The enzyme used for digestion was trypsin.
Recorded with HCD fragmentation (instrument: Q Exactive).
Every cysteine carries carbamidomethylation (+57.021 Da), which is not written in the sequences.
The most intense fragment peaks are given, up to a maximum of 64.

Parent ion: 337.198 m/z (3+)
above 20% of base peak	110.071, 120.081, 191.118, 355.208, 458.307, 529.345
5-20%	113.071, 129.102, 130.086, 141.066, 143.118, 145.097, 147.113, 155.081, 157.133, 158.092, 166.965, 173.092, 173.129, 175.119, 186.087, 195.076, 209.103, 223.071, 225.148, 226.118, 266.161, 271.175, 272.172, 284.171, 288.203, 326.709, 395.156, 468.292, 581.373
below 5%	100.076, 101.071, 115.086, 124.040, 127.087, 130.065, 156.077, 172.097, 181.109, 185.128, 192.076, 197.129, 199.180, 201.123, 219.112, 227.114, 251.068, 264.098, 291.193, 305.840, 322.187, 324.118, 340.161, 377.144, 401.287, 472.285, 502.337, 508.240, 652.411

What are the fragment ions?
{"147.113": "y(1) +K", "284.171": "y(2) +H", "355.208": "y(3) +A", "468.292": "y(4) +I", "581.373": "y(5) +L", "291.193": "y(5)^2", "652.411": "y(6) +A", "326.709": "y(6)^2", "186.087": "b(2) +NA", "129.102": "y(1)-18", "130.086": "y(1)-17", "266.161": "y(2)-18", "340.161": "b(4)-18", "158.092": "a(2)", "322.187": "IAH internal", "110.071": "Imm-H"}

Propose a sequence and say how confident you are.
NAATALIAHK
Probability correct: 0.99

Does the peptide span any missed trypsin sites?
No site was missed.

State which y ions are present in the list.
y1, y2, y3, y4, y5 and y6.

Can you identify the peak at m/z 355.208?
The ion y(3) gives the peak at m/z 355.208; it corresponds to the last 3 residues (AHK), charge 1+.